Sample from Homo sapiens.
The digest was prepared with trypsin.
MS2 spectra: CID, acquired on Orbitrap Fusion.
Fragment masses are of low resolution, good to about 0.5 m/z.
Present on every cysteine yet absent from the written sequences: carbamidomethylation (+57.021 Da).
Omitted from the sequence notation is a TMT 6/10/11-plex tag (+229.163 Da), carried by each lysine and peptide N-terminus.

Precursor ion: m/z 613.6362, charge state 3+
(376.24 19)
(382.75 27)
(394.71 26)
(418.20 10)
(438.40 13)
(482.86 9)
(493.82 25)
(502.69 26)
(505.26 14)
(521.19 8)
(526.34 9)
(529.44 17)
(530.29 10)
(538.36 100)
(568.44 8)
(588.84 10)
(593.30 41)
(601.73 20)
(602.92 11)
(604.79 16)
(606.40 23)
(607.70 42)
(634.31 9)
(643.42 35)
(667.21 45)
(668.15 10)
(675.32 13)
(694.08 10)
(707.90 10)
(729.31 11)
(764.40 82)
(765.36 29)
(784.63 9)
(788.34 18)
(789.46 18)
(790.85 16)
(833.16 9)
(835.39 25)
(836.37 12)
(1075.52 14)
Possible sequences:
1. MCPGLSEAPELYSR (secure)
Mods: only the fixed ones | Elemental formula: C76[13C]4H128N19[15N]O25S2 | Calculated mass: 1837.8905 Da | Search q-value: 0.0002 | Species: Homo sapiens | Residues whose order the peaks leave open: M1-C2, P3-G4, E10-L11, Y12-S13
Fragment annotation: y6 2+ (382.75), y7 2+ (418.20), y8 2+ (482.86), b7-H2O 2+ (493.82), b7 2+ (502.69), b2 (521.19), y9 2+ (526.34), b8-H2O 2+ (529.44), y4 or b8 2+ (538.36), precursor-H2O 3+ (607.70), y5 (667.21), y5 13C (668.15), b4 (675.32), b11 2+ (707.90), y6 (764.40), y6 13C (765.36), b5 (788.34), b13 2+ (833.16), y7 (835.39), y7 13C (836.37), b8 (1075.52)